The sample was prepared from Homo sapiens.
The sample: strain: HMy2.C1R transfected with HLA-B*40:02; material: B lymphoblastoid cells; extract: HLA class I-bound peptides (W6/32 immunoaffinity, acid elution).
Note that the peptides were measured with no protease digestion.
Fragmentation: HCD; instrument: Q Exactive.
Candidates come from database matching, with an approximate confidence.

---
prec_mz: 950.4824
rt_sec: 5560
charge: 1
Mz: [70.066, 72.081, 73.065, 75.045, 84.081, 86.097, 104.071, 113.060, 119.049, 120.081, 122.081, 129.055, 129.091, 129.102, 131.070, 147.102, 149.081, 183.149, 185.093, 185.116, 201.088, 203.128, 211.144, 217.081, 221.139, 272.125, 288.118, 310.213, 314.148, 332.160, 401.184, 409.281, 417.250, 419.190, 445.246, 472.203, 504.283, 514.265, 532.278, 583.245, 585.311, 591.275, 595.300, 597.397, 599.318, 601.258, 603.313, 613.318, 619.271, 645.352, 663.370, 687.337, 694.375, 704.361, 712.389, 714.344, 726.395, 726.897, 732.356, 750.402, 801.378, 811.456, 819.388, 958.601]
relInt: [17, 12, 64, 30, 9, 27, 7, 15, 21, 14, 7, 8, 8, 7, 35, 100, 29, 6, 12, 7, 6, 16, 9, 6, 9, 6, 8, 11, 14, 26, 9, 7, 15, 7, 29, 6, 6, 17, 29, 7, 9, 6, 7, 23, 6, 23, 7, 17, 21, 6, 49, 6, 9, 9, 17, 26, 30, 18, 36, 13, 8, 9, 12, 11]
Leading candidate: AESPSFLSL [secure, 99%]
Modifications: none
Calculated mass: 949.4757 Da
Mass error: -0.6 ppm
Matched intensity: 37%
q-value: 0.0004
Organism: Homo sapiens
Precursor neutral mass: 949.475 Da
Order not shown by the fragments: A1-E2, P4-S5
Explained peaks:
  70.066 imm P
  86.097 imm L/I
  120.081 imm F
  201.088 b2
  272.125 int. SPS
  288.118 b3
  314.148 int. PSF-H2O
  332.160 int. PSF
  419.190 int. SPSF
  445.246 int. PSFL
  472.203 b5
  532.278 int. PSFLS
  591.275 a6
  601.258 b6-H2O
  619.271 b6
  663.370 y6
  704.361 a7
  714.344 b7-H2O
  732.356 b7
  750.402 y7
  801.378 b8-H2O
  819.388 b8